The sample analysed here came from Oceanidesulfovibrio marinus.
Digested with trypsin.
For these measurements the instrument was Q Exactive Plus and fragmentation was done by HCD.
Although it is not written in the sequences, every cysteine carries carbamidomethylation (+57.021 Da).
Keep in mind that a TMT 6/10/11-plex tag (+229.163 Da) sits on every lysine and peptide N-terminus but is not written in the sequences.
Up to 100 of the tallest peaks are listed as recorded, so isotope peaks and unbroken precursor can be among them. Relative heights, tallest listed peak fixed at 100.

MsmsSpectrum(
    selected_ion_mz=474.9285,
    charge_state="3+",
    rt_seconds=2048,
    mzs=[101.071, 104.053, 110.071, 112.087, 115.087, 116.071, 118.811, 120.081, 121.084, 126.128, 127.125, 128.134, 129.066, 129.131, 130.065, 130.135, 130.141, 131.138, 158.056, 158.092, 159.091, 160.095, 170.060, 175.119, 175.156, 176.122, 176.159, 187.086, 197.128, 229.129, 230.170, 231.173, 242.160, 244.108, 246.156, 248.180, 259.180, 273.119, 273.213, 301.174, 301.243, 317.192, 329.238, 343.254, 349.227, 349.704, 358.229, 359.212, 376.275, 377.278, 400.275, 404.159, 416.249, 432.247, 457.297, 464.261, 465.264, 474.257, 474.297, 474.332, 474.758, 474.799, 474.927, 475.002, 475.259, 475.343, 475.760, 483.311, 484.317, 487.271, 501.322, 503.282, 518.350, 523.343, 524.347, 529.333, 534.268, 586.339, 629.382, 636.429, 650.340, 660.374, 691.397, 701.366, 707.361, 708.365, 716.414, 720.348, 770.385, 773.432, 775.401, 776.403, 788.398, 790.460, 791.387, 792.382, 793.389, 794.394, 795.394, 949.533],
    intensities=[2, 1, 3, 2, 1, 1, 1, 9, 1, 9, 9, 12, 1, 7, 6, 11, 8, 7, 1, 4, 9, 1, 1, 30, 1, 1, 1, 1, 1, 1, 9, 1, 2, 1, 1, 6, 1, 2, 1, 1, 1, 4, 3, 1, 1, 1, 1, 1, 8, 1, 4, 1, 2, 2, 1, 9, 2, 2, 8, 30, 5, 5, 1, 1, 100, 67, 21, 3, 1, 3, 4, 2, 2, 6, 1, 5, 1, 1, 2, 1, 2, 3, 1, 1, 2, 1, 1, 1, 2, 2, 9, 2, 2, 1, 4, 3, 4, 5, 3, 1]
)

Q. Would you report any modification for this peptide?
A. Modifications to report: none.

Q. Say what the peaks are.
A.
y1 +R 175.119
y2 +A 246.156
y3 +A 317.192
y4 +F 464.261
y5 +W 650.340
y6 +G 707.361
y7 +S 794.394
b1 +V 329.238
b2 +A 400.275
b3 +T 501.322
b4 +Q 629.382
b5 +S 716.414
b6 +G 773.432
y1-NH3 158.092
y2-NH3 229.129
b3-H2O 483.311
a1 301.243
prec 3+ 474.927
int GW 244.108
int QSG 273.119
immonium Q 101.071
immonium R-NH3 112.087
immonium F 120.081
immonium W 159.091
intact tag 230.170
reporter ion 126.128
reporter ion 127.125
reporter ion 128.134
reporter ion 129.131
reporter ion 130.135
reporter ion 130.141
reporter ion 131.138
immonium F isotope 121.084
immonium W isotope 160.095
y1 isotope 176.122
intact tag isotope 231.173
y4 isotope 465.264
b3-H2O isotope 484.317
y6 isotope 708.365
y7 isotope 795.394

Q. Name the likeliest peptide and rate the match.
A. VATQSGWFAAR
Conf.: 99%

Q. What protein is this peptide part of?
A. Alpha-D-glucose phosphate-specific phosphoglucomutase (E8L03_07770, A0ABX6NGV3), residues 498 to 508 (other genes whose proteins hold it: 1).

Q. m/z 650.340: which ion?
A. m/z 650.340, ion y5, the last 5 residues (WFAAR), charge 1+.